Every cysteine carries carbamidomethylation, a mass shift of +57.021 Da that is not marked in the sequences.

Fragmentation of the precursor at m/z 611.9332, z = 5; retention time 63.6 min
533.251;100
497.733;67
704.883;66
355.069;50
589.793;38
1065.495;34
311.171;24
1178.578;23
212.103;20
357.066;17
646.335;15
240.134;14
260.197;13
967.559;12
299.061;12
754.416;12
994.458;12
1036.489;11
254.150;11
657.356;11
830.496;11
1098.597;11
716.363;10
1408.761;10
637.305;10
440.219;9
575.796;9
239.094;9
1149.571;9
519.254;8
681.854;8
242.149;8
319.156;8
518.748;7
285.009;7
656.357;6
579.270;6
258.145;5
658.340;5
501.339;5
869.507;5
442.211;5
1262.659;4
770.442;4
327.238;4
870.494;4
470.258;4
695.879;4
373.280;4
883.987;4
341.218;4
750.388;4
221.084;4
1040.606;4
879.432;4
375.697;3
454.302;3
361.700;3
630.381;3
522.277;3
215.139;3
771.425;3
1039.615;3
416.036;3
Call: IRHDDIEDAIIASVVPNVMHSLEGAIIK
Chance of being right: 0.99
PTMs: none | Molecular formula: C134H223N37O42S | Precursor error: +4.1 ppm | Protein match: Type III pantothenate kinase (coaX, C7G5P8) | Position in protein: 52-79 | Taxon: Roseburia intestinalis | Order not shown by the fragments: I1-D4, S13-V14, N17-V18, S21-L22, G24-A25, I27-K28
Fragment ions: PN internal 212.103; ASV-H2O internal 240.134; GAI internal 242.149; ASV internal 258.145; y2 260.197; VPN internal 311.171; b5²⁺ 319.156; y3 373.280; b6²⁺ 375.697; b7²⁺ 440.219; PNVM internal 442.211; y13³⁺ 470.258; b8²⁺ 497.733; y5 501.339; b4 522.277; b9²⁺ 533.251; PNVMH internal 579.270; b10²⁺ 589.793; y6 630.381; b5 637.305; b11²⁺ 646.335; y12²⁺ 656.357; b12²⁺ 681.854; y13-H2O²⁺ 695.879; y13²⁺ 704.883; b13-H2O²⁺ 716.363; b6 750.388; y14²⁺ 754.416; y8 830.496; b7 879.432; y9 967.559; b8 994.458; b9 1065.495; y10 1098.597; b10 1178.578; y13 1408.761

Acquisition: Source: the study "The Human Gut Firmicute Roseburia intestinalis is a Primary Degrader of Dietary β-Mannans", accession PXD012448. The sample originates from Roseburia intestinalis L1-82. The study asks how the gut Firmicute Roseburia intestinalis degrades dietary β-mannans. Cultures grown on YCFA with glucose or acetylated galactoglucomannan (AcGGM) as sole carbon source were compared by label-free proteomics of gel-fractionated proteins. The sample: strain: L1-82; genome: PRJNA30005; medium: YCFA with 0.5% glucose; time: mid-exponential phase. Cleavage enzyme: trypsin. Spectra were acquired by HCD fragmentation; the instrument was Q Exactive.